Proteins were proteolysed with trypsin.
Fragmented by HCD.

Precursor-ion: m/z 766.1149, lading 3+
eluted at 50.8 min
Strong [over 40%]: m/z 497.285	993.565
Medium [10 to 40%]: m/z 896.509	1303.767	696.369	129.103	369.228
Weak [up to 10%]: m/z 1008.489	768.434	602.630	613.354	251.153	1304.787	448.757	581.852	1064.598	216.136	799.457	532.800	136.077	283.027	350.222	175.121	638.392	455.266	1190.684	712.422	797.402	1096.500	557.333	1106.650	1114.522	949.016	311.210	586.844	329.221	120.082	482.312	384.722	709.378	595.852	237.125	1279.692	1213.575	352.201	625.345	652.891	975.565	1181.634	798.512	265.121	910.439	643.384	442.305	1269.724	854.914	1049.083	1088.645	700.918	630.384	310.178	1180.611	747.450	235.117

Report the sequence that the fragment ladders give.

The precursor at m/z 766.1149, charge 3+, has a neutral mass of 2295.323 Da.

Take water plus a proton (19.018) as the start and read the y series from the C-terminus:
y1 175.121: +156.103 = R
y3 369.228: +194.107 = a gap consistent with P + P
y4 482.312: +113.084 = L/I
y5 613.354: +131.042 = M
y6 712.422: +99.068 = V
y7 799.457: +87.035 = S
y8 896.509: +97.052 = P
y9 993.565: +97.056 = P
y10 1106.650: +113.085 = L/I
y11 1269.724: +163.074 = Y
From the final y ion to the whole peptide (MH+): 1026.61 = residues left unassigned

The b series goes from the N-terminus, and its starting value is a proton (1.007):
b2 216.136: +215.129 = possibly K + S
b3 329.221: +113.085 = L/I
b4 442.305: +113.084 = L/I
b5 557.333: +115.028 = D
b7 798.512: +241.179 = possibly K + L/I
b? 1190.684: +392.172 = residues left unassigned
b? 1303.767: +113.083 = L/I

The complement of y 1269.724 lies 229.10 from b 798.512: possibly Q + T

These steps get as far as [215.129]LLD[241.179][229.10]YLPPSVML[194.107]R, leaving the gaps open. Each L may be isoleucine.

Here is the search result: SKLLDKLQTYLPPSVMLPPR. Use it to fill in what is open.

215.129 = SK (calculated 215.127)
241.179 = KL (calculated 241.179)
229.10 = QT (calculated 229.106)
194.107 = PP (calculated 194.106)
Peptide mass: 2295.302 Da (calculated).

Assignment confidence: 99%
Ions assigned: y1 = 175.121 | y3 = 369.228 | y4 = 482.312 | y5 = 613.354 | y6 = 712.422 | y7 = 799.457 | y8 = 896.509 | y8²⁺ = 448.757 | y9 = 993.565 | y9²⁺ = 497.285 | y10 = 1106.650 | y11 = 1269.724 | b2 = 216.136 | b3 = 329.221 | b4 = 442.305 | b5 = 557.333 | b7 = 798.512 | b10 = 1190.684 | b10²⁺ = 595.852 | b11 = 1303.767 | b12²⁺ = 700.918 | y3-NH3 = 352.201 | y10-H2O = 1088.645 | y17-H2O²⁺ = 975.565 | b3-H2O = 311.210 | b10-H2O²⁺ = 586.844 | b11-H2O²⁺ = 643.384 | internal TY-CO = 237.125 | internal TY = 265.121 | internal PPSVML = 625.345 | immonium Y = 136.077